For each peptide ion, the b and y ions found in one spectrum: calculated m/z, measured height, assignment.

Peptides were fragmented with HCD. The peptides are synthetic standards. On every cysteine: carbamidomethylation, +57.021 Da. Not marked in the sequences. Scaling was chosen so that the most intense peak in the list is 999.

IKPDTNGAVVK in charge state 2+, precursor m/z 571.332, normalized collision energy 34
147.113 80 y1
242.186 119 b2
246.181 25 y2
345.250 19 y3
450.743 222 y9++
473.308 19 y5
514.790 93 y10++
587.351 18 y6
688.399 99 y7
726.378 28 b7
803.426 75 y8
900.479 999 y9

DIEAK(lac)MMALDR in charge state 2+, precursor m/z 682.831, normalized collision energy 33
175.119 336 y1
229.118 519 b2
290.146 142 y2
358.161 292 b3
403.230 166 y3
429.198 113 b4
468.736 47 y7++
474.267 392 y4
504.254 10 y8++
605.308 618 y5
629.314 74 b5
736.348 999 y6
760.355 16 b6
891.395 8 b7
936.464 585 y7
1007.501 734 y8
1136.544 581 y9

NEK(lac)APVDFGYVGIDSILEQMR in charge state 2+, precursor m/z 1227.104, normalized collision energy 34
175.119 297 y1
244.093 100 b2
434.218 121 y3
444.209 999 b3
515.246 87 b4
563.261 60 y4
676.345 84 y5
876.461 467 y7
991.488 113 y8
1161.593 490 y10
1260.662 225 y11
1423.725 124 y12
1480.746 284 y13
1627.815 205 y14
1742.842 184 y15
1938.963 290 y17

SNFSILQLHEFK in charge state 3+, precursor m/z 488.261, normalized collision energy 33
147.113 352 y1
202.082 999 b2
294.181 344 y2
401.216 38 y6++
423.224 246 y3
457.758 328 y7++
514.300 126 y8++
557.816 146 y9++
560.283 629 y4
673.367 569 y5
801.425 554 y6
914.509 999 y7
1027.594 117 y8
1114.625 100 y9